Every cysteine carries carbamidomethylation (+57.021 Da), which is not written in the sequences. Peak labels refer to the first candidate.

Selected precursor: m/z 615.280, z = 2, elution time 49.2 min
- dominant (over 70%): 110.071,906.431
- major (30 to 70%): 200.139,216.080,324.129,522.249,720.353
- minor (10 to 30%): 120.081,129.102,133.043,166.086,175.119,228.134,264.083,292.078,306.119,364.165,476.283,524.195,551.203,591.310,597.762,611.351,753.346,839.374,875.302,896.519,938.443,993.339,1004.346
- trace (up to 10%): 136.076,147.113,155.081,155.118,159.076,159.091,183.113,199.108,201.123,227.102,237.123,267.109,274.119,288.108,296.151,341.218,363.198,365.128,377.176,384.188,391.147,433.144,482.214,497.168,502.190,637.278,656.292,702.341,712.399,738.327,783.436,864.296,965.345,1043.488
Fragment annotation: 175.119 y(1), 363.198 y(3), 476.283 y(4), 591.310 y(5), 720.353 y(6), 906.431 y(7), 1043.488 y(8), 522.249 y(8)++, 324.129 b(3), 702.341 y(6)-H2O, 306.119 b(3)-H2O, 159.076 a(2), 267.109 int EH, 110.071 Imm-H, 159.091 Imm-W
Rank 1: GEHWEDLTSR
Match confidence: 99%
PTMs: none
Calculated monoisotopic mass: 1228.5473 Da
Share of listed intensity explained: 43%
Source protein: V-type proton ATPase subunit S1 (ATP6AP1, P40682)
Specificity: one end was not made by the enzyme

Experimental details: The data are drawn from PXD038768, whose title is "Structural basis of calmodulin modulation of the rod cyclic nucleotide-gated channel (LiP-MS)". The sample is from Bos taurus. Conditions of this sample: material: rod outer segment membranes. enzyme=trypsin. Fragmentation by HCD; spectra measured on Orbitrap Exploris 480.